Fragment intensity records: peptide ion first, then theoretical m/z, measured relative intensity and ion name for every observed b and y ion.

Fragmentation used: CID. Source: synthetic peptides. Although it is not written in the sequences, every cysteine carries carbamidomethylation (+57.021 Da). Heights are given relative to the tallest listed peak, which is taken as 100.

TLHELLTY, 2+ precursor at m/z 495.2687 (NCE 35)
808.456 <100> b7+
707.409 <74> b6+
283.129 <60> y2+
182.081 <55> y1+
396.213 <18> y3+
404.732 <15> b7++
594.325 <15> b5+
215.139 <5> b2+
352.198 <3> b3+
481.241 <3> b4+
775.398 <2> y6+

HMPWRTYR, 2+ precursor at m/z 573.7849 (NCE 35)
878.463 <100> y6+
439.230 <84> y3+
269.107 <83> b2+
505.255 <29> y7++
972.451 <27> b7+
552.239 <23> b4+
175.119 <9> y1+
708.340 <6> b5+
1009.504 <5> y7+
338.182 <4> y2+
486.729 <3> b7++
781.410 <3> y5+
809.388 <3> b6+
391.209 <2> y5++
595.331 <2> y4+
276.623 <1> b4++
405.197 <1> b6++

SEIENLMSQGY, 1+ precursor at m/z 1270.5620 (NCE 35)
1032.467 <100> b9+
1089.488 <89> b10+
817.376 <60> b7+
686.336 <45> b6+
1054.487 <30> y9+
904.408 <27> b8+
812.361 <19> y7+
698.318 <14> y6+
941.403 <12> y8+
585.234 <10> y5+
573.251 <5> b5+
454.193 <4> y4+
459.209 <2> b4+

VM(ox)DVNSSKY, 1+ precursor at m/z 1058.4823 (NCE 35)
697.352 <100> y6+
598.283 <81> y5+
877.408 <52> b8+
812.378 <51> y7+
575.249 <28> b5+
749.313 <27> b7+
662.281 <24> b6+
362.138 <18> b3+
461.206 <18> b4+
484.240 <14> y4+
959.414 <9> y8+
397.208 <6> y3+
310.176 <2> y2+

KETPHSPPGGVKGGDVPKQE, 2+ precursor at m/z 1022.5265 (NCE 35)
1364.717 <100> y14+
1543.786 <85> b16+
501.267 <57> y4+
1444.718 <57> b15+
600.335 <45> y5+
884.971 <44> b18++
949.000 <43> b19++
893.958 <35> y18++
680.336 <30> b6+
843.434 <28> y17++
1215.648 <27> b12+
957.500 <23> y9+
958.479 <22> y19++
931.463 <20> b9+
829.405 <18> y8+
1451.749 <17> y15+
1170.611 <16> y12+
794.908 <12> y16++
1087.553 <12> b11+
772.384 <10> y7+
682.862 <9> y14++
1267.664 <9> y13+
1685.861 <8> y17+
820.923 <7> b17++
404.214 <6> y3+
593.304 <6> b5+
1588.808 <6> y16+
1329.691 <5> b14+
726.378 <4> y15++
988.485 <4> b10+
1113.590 <4> y11+
1768.934 <3> b18+
359.193 <2> b3+
456.245 <2> b4+
544.280 <2> b11++
722.863 <2> b15++
777.389 <2> b7+
874.442 <2> b8+
1056.568 <2> y10+
1272.670 <2> b13+
608.328 <1> b12++
634.336 <1> y13++
715.362 <1> y6+

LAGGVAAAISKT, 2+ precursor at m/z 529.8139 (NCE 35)
470.285 <100> b11++
724.435 <54> b9+
661.388 <49> y7+
874.499 <39> y10+
469.277 <37> b6+
811.467 <31> b10+
398.240 <28> b5+
939.562 <26> b11+
611.351 <25> b8+
335.193 <20> y3+
540.314 <20> b7+
590.351 <15> y6+
448.277 <12> y4+
519.314 <10> y5+
185.128 <9> b2+
473.272 <7> y11++
437.753 <6> y10++
760.456 <6> y8+
248.160 <5> y2+
299.171 <5> b4+
817.478 <4> y9+
945.536 <4> y11+
242.150 <2> b3+
380.732 <2> y8++
409.243 <2> y9++
331.198 <1> y7++

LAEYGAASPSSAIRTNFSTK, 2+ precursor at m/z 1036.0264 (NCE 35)
1308.691 <100> y12+
1395.723 <49> y13+
879.444 <41> y17++
943.966 <25> y18++
979.484 <23> y19++
1466.760 <23> y14+
853.453 <20> y7+
797.913 <16> y16++
962.974 <15> b19++
1475.749 <15> b15+
1594.818 <12> y16+
769.402 <11> y15++
1374.701 <11> b14+
733.884 <9> y14++
654.849 <8> y12++
763.362 <7> b8+
966.537 <7> y8+
1124.606 <7> y10+
1211.638 <7> y11+
1736.860 <7> b17+
1537.797 <6> y15+
596.304 <5> y5+
676.330 <5> b7+
697.352 <5> y6+
912.450 <5> b18++
1589.792 <5> b16+
482.261 <4> y4+
698.365 <4> y13++
947.447 <4> b10+
1823.892 <4> b18+
335.193 <3> y3+
605.293 <3> b6+
868.934 <3> b17++
1218.600 <3> b13+
1924.940 <3> b19+
477.234 <2> b4+
606.323 <2> y11++
738.378 <2> b15++
795.400 <2> b16++
860.415 <2> b9+
314.171 <1> b3+
534.256 <1> b5+
562.807 <1> y10++

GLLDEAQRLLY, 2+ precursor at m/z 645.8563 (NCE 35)
555.319 <100> b10++
498.777 <53> b9++
996.547 <26> b9+
442.235 <9> b8++
883.463 <8> b8+
295.165 <7> y2+
1109.631 <7> b10+
564.350 <5> y4+
399.224 <2> b4+
560.803 <2> y9++
599.304 <2> b6+
617.346 <2> y10++
692.409 <2> y5+
727.362 <2> b7+
763.446 <2> y6+
1007.516 <2> y8+
408.249 <1> y3+

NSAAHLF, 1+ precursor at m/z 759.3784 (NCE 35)
594.299 <100> b6+
481.215 <30> b5+
416.229 <15> y3+
487.266 <5> y4+
558.303 <5> y5+
645.336 <3> y6+
344.156 <1> b4+

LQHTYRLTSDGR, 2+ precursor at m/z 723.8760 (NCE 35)
1215.612 <100> b10+
232.140 <37> y2+
603.305 <4> y10++
648.331 <4> y6+
799.421 <3> b6+
1272.633 <3> b11+
379.209 <2> b3+
535.247 <2> y5+
608.309 <2> b10++
1013.553 <2> b8+
480.257 <1> b4+
912.505 <1> b7+

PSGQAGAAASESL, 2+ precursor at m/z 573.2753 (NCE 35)
506.246 <100> y5+
640.305 <96> b8+
711.342 <80> b9+
435.209 <54> y4+
498.231 <37> b6+
705.341 <33> y8+
441.209 <31> b5+
927.417 <29> b11+
370.172 <26> b4+
776.378 <18> y9+
219.134 <17> y2+
798.374 <16> b10+
1014.449 <11> b12+
348.177 <9> y3+
648.320 <9> y7+
242.114 <4> b3+
185.092 <2> b2+
904.437 <2> y10+